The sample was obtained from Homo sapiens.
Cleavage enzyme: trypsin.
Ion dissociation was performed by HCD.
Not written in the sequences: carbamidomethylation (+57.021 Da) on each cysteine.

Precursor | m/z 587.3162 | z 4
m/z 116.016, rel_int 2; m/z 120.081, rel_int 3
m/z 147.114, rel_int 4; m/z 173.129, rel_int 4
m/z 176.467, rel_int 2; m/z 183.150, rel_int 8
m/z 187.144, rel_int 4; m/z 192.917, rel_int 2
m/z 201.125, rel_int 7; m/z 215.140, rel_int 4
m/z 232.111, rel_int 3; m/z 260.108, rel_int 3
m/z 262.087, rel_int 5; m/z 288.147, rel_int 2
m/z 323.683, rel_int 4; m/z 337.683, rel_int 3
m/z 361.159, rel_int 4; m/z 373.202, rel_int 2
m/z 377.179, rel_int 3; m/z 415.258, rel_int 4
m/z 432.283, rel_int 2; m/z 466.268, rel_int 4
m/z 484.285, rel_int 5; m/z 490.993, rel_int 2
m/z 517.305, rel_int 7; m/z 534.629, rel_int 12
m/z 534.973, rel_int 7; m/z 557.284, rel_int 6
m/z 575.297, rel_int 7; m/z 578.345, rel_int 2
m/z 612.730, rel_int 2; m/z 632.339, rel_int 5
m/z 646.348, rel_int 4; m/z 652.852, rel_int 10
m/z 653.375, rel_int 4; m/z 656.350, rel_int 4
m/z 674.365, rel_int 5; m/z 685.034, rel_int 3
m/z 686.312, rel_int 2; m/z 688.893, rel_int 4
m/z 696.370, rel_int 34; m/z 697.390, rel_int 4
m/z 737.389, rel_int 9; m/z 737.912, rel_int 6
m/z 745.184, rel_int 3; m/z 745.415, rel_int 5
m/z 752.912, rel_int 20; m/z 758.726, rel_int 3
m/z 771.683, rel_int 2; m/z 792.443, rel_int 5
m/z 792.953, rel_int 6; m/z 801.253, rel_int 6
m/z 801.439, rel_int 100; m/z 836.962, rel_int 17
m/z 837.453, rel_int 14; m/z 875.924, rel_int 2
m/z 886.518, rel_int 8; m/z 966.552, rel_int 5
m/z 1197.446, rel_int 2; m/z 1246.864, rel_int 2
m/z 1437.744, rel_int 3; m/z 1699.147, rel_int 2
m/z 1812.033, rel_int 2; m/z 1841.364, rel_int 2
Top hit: VTLTCVAPLSGVDFQLRRGEK (secure)
Calculated mass: 2345.2526 Da; Protein match: Alpha-1B-glycoprotein (A1BG, P04217); Protein positions: 228-248; Precursor neutral mass: 2345.236 Da; Order not shown by the fragments: V1-T2, L3-T4, G11-D13, Q15-E20
Fragment assignments:
ion	m/z
imm F	120.081
y1	147.114
a2	173.129
int. TL-CO	187.144
b2	201.125
int. TL	215.140
int. CV-CO	232.111
int. CV	260.108
int. TC	262.087
b4	415.258
y8²⁺	517.305
y14³⁺	534.629
b5-H2O	557.284
b5	575.297
y11²⁺	652.852
b6-H2O	656.350
b6	674.365
y12²⁺	696.370
y13²⁺	752.912
y14-H2O²⁺	792.443
y14²⁺	801.439
y15²⁺	836.962
y7	886.518